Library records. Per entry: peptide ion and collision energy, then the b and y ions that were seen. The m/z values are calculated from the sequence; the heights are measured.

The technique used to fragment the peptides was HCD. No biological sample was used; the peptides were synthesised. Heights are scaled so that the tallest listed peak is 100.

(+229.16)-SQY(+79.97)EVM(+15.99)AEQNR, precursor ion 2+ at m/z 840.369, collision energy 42
175.119 100.0 "y1"
289.162 26.0 "y2"
317.202 76.0 "b1"
417.220 75.0 "y3"
445.261 74.0 "b2"
546.263 29.0 "y4"
617.300 51.0 "y5"
688.290 40.0 "b3"
817.333 97.0 "b4"
916.401 54.0 "b5"
1063.437 4.0 "b6"

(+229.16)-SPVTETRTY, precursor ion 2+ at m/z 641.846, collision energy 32
182.081 7.0 "y1"
283.129 18.0 "y2"
317.202 86.0 "b1"
439.230 4.0 "y3"
483.748 4.0 "y8 2+"
500.785 43.0 "b7 2+"
513.323 27.0 "b3"
540.278 100.0 "y4"
551.309 16.0 "b8 2+"
614.371 22.0 "b4"
669.320 5.0 "y5"
743.414 83.0 "b5"
770.368 14.0 "y6"
844.461 14.0 "b6"
869.436 6.0 "y7"
966.489 94.0 "y8"

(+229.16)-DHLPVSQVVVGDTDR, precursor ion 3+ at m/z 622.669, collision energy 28
175.119 9.0 "y1"
241.632 2.0 "b2 2+"
298.174 13.0 "b3 2+"
331.659 2.0 "y6 2+"
345.197 3.0 "b1"
346.700 21.0 "b4 2+"
381.193 2.0 "y7 2+"
391.194 16.0 "y3"
396.234 42.0 "b5 2+"
439.750 12.0 "b6 2+"
482.256 24.0 "b2"
503.780 97.0 "b7 2+"
506.221 7.0 "y4"
553.314 100.0 "b8 2+"
563.242 61.0 "y5"
595.340 76.0 "b3"
602.848 34.0 "b9 2+"
636.333 18.0 "y12 2+"
652.382 6.0 "b10 2+"
662.310 70.0 "y6"
692.393 1.0 "b4"
692.875 1.0 "y13 2+"
761.379 85.0 "y7"
791.461 14.0 "b5"
860.447 32.0 "y8"
878.493 5.0 "b6"
988.506 8.0 "y9"
1006.552 6.0 "b7"
1075.538 20.0 "y10"
1105.620 3.0 "b8"
1174.606 2.0 "y11"
1204.689 1.0 "b9"
1271.659 2.0 "y12"

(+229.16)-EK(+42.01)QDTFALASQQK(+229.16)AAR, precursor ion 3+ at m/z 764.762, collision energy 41
175.119 62.0 "y1"
246.156 9.0 "y2"
265.163 3.0 "b2 2+"
317.193 16.0 "y3"
329.192 11.0 "b3 2+"
337.729 5.0 "y4 2+"
359.213 54.0 "b1"
386.706 8.0 "b4 2+"
401.758 5.0 "y5 2+"
437.229 59.0 "b5 2+"
509.304 13.0 "y7 2+"
510.764 6.0 "b6 2+"
529.318 58.0 "b2"
544.822 8.0 "y8 2+"
601.364 14.0 "y9 2+"
636.883 10.0 "y10 2+"
657.377 37.0 "b3"
674.451 12.0 "y4"
760.941 19.0 "y12 2+"
772.404 100.0 "b4"
802.510 12.0 "y5"
818.454 7.0 "y13 2+"
873.452 60.0 "b5"
882.484 5.0 "y14 2+"
930.568 10.0 "y6"
1017.600 34.0 "y7"
1020.520 29.0 "b6"
1059.583 7.0 "b15 2+"
1088.637 42.0 "y8"
1091.557 49.0 "b7"
1201.721 24.0 "y9"
1204.641 9.0 "b8"
1272.759 26.0 "y10"
1275.678 8.0 "b9"
1419.827 11.0 "y11"
1520.875 8.0 "y12"
1635.902 6.0 "y13"

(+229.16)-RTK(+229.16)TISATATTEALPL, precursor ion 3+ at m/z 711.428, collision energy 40
229.155 100.0 "y2"
342.239 2.0 "y3"
386.271 2.0 "b1"
473.316 1.0 "b4 2+"
529.858 2.0 "b5 2+"
573.374 5.0 "b6 2+"
608.893 8.0 "b7 2+"
659.416 25.0 "b8 2+"
694.935 30.0 "b9 2+"
745.459 27.0 "b10 2+"
795.983 18.0 "b11 2+"
860.504 46.0 "b12 2+"
874.006 2.0 "y15 2+"
896.022 8.0 "b13 2+"
1317.825 2.0 "b8"
1388.863 2.0 "b9"

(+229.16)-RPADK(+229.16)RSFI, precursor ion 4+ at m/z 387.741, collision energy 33
132.102 27.9 "y1"
193.639 72.1 "b1 2+"
277.684 4.4 "b3 2+"
279.170 8.8 "y2"
335.198 100.0 "b4 2+"
342.887 16.2 "b5 3+"
386.271 10.3 "b1"
394.921 10.3 "b6 3+"
440.284 94.1 "y5 2+"
472.954 10.3 "b8 3+"
497.798 36.8 "y6 2+"
513.827 2.9 "b5 2+"
533.316 29.4 "y7 2+"
581.843 58.8 "y8 2+"
669.388 8.8 "b4"

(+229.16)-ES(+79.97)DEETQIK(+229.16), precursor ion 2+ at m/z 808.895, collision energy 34
359.213 44.0 "b1"
376.276 100.0 "y1"
489.360 39.0 "y2"
526.211 6.0 "b2"
617.418 22.0 "y3"
641.238 21.0 "b3"
718.466 31.0 "y4"
770.281 9.0 "b4"
847.509 14.0 "y5"
899.323 8.0 "b5"
976.551 38.0 "y6"
1091.578 17.0 "y7"
1241.514 5.0 "b8"